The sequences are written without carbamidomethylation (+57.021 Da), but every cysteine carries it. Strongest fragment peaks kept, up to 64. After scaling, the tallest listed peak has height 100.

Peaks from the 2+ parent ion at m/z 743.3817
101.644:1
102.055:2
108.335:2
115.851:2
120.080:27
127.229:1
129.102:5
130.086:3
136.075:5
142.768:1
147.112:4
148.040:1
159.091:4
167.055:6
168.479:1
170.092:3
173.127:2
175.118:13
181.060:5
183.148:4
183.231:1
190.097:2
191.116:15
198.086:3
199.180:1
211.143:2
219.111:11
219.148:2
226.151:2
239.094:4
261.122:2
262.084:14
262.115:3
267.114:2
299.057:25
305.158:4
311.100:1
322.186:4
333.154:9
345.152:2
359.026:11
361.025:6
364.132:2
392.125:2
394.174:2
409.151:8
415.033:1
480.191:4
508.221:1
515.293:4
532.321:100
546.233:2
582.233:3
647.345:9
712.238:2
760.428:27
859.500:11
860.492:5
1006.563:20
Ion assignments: imm(F) 120.080, y1 175.118, internal-PI-CO 183.148, a2 191.116, internal-PI 211.143, b2 219.111, internal-NM[+15.9949] 262.084, internal-FN 262.115, a3 305.158, y2 322.186, b3 333.154, internal-M[+15.9949]FV 394.174, internal-FNM[+15.9949] 409.151, b4 480.191, internal-NM[+15.9949]FV 508.221, y4-NH3 515.293, y4 532.321, y5 647.345, y6 760.428, y7 859.500, y8 1006.563
Hits:
#1 AFNM[+15.9949]FVLDPIFR: very high, 99%
PTMs: oxidation on M4
Formula: C71H104N16O17S
Intensity explained: 69%
Cleavages seen: 9 of 11
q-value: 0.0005
Protein: Elongation factor 2 (DASC09_040460, A0AAV5QQ82)
Residues: 272-283
Order taken from the database: A1-F2, P9-I10

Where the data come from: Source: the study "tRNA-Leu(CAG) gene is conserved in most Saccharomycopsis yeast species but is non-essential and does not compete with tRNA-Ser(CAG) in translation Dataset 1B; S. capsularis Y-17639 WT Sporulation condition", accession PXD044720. The sample under study is from Saccharomycopsis capsularis. Sample details: strain: Y-17639; genotype: wild type; material: cells; medium: YM agar; time: 24 days; condition: sporulation. Digested with trypsin. The data come from Q Exactive. Note that fragments of known charge are reported as if singly charged.